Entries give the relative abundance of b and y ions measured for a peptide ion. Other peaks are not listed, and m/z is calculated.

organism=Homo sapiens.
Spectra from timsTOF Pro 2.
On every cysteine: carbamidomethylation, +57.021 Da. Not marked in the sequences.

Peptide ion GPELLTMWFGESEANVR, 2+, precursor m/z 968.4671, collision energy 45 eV
284.124;91[b3] 388.230;75[y3] 397.208;52[b4] 459.267;54[y4] 510.292;48[b5]
588.310;47[y5] 611.340;23[b6] 675.342;30[y6] 742.380;23[b7] 804.385;34[y7]
861.406;24[y8] 928.460;57[b8] 1008.474;57[y9] 1075.528;21[b9] 1194.554;42[y10]
1325.594;41[y11] 1426.642;100[y12] 1539.726;28[y13]

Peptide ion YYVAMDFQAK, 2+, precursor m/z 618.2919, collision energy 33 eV
327.134;84[b2] 346.208;44[y3] 493.277;100[y4] 608.304;18[y5] 739.344;18[y6]
810.381;87[y7] 909.450;38[y8]

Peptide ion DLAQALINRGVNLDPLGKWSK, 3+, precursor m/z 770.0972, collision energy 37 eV
229.118;43[b2] 234.145;18[y2] 300.155;50[b3] 408.242;99[y7²⁺] 420.224;40[y3]
428.214;19[b4] 498.285;20[b9²⁺] 499.251;100[b5] 522.298;8[y9²⁺] 526.796;8[b10²⁺]
548.319;9[y4] 576.330;10[b11²⁺] 579.319;55[y10²⁺] 605.341;21[y5] 612.335;9[b6]
633.352;43[b12²⁺] 718.425;24[y6] 725.419;25[b7] 735.415;38[y13²⁺] 747.407;28[b14²⁺]
792.436;50[y14²⁺] 815.477;56[y7] 848.978;19[y15²⁺] 905.520;48[y16²⁺] 930.504;29[y8]
941.039;48[y17²⁺] 995.563;20[b9] 1005.068;40[y18²⁺] 1038.073;53[b19²⁺] 1040.587;36[y19²⁺]
1052.585;18[b10] 1151.653;9[b11] 1157.631;33[y10] 1265.696;18[b12] 1313.721;8[y12]
1493.807;17[b14]

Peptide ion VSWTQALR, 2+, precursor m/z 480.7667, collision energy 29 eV
359.240;52[y3] 487.299;100[y4] 588.346;12[y5] 774.426;29[y6] 861.458;75[y7]

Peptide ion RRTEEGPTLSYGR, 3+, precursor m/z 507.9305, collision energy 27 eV
336.675;54[b5²⁺] 365.186;18[b6²⁺] 395.204;49[y3] 482.236;100[y4] 520.778;79[b9²⁺]
564.294;54[b10²⁺] 595.320;49[y5] 674.336;67[b12²⁺] 696.367;38[y6] 793.420;49[y7]

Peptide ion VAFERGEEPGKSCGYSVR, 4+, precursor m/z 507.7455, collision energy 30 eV
318.181;49[b3] 361.219;47[y3] 371.171;13[y6²⁺] 478.735;100[y8²⁺] 507.245;68[y9²⁺]
524.283;32[y4] 555.772;84[y10²⁺] 581.304;48[y5] 600.804;30[b11²⁺] 620.293;53[y11²⁺]
660.346;51[b6] 741.335;67[y6] 791.376;63[y14²⁺] 828.367;56[y7] 918.432;15[b8]
956.462;67[y8] 1013.483;48[y9] 1015.484;49[b9] 1110.536;32[y10]

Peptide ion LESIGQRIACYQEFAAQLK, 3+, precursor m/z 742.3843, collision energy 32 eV
243.134;8[b2] 339.203;17[y6²⁺] 403.724;3[y7²⁺] 467.753;14[y8²⁺] 530.330;81[y5]
629.300;30[y10²⁺] 646.327;19[b11²⁺] 677.398;100[y6] 710.356;4[b12²⁺] 774.877;9[b13²⁺]
806.441;12[y7] 848.412;4[b14²⁺] 863.441;11[y14²⁺] 919.449;3[b16²⁺] 934.499;56[y8]
983.478;6[b17²⁺] 1040.020;12[b18²⁺] 1291.646;14[b11] 1548.748;6[b13]